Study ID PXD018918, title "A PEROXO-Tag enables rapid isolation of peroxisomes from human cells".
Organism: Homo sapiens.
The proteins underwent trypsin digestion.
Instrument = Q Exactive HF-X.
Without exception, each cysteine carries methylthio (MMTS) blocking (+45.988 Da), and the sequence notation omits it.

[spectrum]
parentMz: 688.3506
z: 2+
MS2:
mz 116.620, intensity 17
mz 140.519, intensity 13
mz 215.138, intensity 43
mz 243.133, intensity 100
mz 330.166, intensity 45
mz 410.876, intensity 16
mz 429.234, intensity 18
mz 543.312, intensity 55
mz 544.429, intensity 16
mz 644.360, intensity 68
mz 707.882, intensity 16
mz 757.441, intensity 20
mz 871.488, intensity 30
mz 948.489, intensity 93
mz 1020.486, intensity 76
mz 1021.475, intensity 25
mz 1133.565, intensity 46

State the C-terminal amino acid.
K, that is, lysine.

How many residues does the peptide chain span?
Number of residues: 12.

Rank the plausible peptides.
LEICNLTPDALK
Assignment confidence: 99%

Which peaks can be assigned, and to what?
- 215.138: a2
- 243.133: b2
- 429.234: y4-NH3
- 543.312: y5
- 644.360: y6
- 757.441: y7
- 871.488: y8
- 1020.486: y9
- 1133.565: y10

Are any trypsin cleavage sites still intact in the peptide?
Missed cleavages: none.

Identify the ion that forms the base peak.
The peak at m/z 243.133 is the ion b2, which here means the first 2 residues (LE), charge 1+.